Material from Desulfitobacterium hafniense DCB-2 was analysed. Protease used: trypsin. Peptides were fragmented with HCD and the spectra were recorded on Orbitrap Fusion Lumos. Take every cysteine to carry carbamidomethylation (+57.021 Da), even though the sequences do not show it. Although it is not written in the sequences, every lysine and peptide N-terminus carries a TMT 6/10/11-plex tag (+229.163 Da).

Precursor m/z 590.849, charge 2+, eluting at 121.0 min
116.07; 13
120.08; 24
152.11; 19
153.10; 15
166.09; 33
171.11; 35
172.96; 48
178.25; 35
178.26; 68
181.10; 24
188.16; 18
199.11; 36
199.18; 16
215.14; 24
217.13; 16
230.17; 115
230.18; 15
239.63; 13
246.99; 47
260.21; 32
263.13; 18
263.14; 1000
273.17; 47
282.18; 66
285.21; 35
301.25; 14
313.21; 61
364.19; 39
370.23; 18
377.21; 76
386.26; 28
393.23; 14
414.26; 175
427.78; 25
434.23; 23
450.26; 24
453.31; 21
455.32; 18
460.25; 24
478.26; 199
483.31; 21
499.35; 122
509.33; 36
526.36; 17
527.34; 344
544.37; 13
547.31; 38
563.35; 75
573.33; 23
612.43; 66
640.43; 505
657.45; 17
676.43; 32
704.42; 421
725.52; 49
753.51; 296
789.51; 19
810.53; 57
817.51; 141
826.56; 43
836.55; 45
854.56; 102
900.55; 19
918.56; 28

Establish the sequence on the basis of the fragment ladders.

Precursor at m/z 590.849 and 2+, hence neutral mass 1179.683 Da.

y series, read from the C-terminus, starting from water plus a proton (19.018):
y1 166.09: +147.07 = F
y2 263.14: +97.05 = P
y3 364.19: +101.05 = T
From the final y ion to the whole peptide (MH+): 816.50 = a gap (residues unknown)

b-ion ladder, read starting at the N-terminus, from a single proton (1.007):
b1 377.21: +376.20 = M(+15.99) with the terminal +229.16
b2 478.26: +101.05 = T
b4 704.42: +226.16 = tentatively L/I + L/I
b5 817.51: +113.09 = L/I
b6 918.56: +101.05 = T
MH+ minus water minus the last b ion: 244.12 = a gap that may be F + P, or L/I + M (this step gives no order)

The steps fix M[+15.9949]T[226.16]LTPF, where a mass stands for residues that they leave open. L stands for leucine or isoleucine, which have the same mass.

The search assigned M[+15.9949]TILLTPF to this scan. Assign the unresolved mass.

226.16 Da is IL, whose residues add up to 226.168.
Calculated mass 1179.678 Da; observed 1179.683 Da.

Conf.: very high
Marked peaks: {"F immonium": 120.08, "y1": 166.09, "internal TP-CO": 171.11, "internal TP-H2O": 181.10, "internal TP": 199.11, "internal TI": 215.14, "tag ion": 230.17, "y2": 263.14, "y3": 364.19, "b1": 377.21, "b2-CH4SO": 414.26, "a2": 450.26, "b2-H2O": 460.25, "b2": 478.26, "b3-CH4SO": 527.34, "a3": 563.35, "b3-H2O": 573.33, "b4-CH4SO": 640.43, "a4": 676.43, "b4": 704.42, "b5-CH4SO": 753.51, "a5": 789.51, "b5": 817.51, "b6-CH4SO": 854.56, "b6-H2O": 900.55, "b6": 918.56}